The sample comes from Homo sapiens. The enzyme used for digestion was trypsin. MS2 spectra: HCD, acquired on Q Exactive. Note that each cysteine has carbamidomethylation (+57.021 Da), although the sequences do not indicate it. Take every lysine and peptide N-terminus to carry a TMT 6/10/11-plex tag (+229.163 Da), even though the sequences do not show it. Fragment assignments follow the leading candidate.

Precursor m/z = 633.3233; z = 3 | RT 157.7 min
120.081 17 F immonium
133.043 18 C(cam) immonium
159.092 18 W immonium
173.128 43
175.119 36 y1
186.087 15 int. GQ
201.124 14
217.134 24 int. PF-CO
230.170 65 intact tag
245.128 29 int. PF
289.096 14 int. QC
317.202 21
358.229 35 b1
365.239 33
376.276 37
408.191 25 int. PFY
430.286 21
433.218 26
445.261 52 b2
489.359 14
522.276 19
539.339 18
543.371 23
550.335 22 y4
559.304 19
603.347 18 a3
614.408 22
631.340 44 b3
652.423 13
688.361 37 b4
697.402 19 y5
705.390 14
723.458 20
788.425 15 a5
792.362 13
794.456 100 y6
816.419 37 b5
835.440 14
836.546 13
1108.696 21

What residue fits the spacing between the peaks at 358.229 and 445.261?
Here the gap is 87.032, a match for serine (S) with its residue mass of 87.032.

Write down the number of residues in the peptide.
13 residues.

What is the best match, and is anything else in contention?
QSWGQCQPFYVLR
Conf.: confident

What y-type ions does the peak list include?
y1, y4, y5 and y6.

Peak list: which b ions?
b1, b2, b3, b4 and b5.